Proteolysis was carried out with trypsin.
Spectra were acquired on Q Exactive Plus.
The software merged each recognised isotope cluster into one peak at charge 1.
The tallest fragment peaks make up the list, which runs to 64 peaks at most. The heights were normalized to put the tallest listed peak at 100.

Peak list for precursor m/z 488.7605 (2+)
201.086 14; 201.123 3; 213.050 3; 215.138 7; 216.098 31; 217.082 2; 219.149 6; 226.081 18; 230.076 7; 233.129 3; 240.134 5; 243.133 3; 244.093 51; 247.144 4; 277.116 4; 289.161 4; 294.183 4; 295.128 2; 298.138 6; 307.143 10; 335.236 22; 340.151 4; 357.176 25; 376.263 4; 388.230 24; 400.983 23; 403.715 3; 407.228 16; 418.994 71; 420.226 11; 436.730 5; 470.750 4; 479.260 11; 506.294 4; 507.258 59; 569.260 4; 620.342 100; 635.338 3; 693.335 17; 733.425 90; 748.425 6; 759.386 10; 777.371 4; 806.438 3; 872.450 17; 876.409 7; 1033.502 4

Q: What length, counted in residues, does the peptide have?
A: It contains 8 residues.

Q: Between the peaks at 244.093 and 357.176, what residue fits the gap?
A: Observed difference: 113.083. Matching residue: leucine or isoleucine (L/I). Residue mass: 113.084.

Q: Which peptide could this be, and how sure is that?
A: NEIISLC[Carbamidomethyl]K
How sure: confident, 99%

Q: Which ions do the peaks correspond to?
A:
- 201.12: int. IS
- 215.14: int. EI-CO
- 216.10: a2
- 226.08: b2-H2O
- 243.13: int. EI
- 244.09: b2
- 307.14: y2
- 340.15: b3-NH3
- 357.18: b3
- 420.23: y3
- 507.26: y4
- 620.34: y5
- 733.43: y6

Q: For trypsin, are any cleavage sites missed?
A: None present.